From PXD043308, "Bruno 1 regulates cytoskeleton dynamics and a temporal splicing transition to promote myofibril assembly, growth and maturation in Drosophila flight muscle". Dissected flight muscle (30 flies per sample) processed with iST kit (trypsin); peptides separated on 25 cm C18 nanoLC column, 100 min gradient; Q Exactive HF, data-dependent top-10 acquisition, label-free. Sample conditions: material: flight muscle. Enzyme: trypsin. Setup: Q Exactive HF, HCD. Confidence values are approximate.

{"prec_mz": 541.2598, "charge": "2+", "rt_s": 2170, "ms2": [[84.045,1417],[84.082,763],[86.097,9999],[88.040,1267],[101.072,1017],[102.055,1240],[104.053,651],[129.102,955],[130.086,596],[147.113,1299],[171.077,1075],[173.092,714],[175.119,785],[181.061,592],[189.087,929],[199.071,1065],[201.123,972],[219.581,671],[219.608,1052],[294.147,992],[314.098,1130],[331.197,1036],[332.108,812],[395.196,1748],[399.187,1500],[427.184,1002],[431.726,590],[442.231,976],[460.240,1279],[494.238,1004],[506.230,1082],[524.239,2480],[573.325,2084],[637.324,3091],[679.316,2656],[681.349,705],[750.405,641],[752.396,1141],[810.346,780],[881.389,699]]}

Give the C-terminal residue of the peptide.
Lysine, written K.

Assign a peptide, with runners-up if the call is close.
1. ESDLLETM(ox)K (confident)

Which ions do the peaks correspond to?
y1 (147.113); y2 (294.147); y3 (395.196); y4 (524.239); y5 (637.324); y6 (750.405); b3 (332.108); y1-H2O (129.102); y1-NH3 (130.086); y3-CH4SO (331.197); y4-CH4SO (460.240); y4-H2O (506.230); y5-CH4SO (573.325); b2-H2O (199.071); b3-H2O (314.098); b4-H2O (427.184); a1 (102.055); a2 (189.087); immonium E-H2O (84.045); immonium K-NH3 (84.082); immonium L/I (86.097); immonium D (88.040); immonium M (104.053)

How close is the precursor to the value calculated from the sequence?
Expected m/z 541.2577; deviation +3.8 ppm.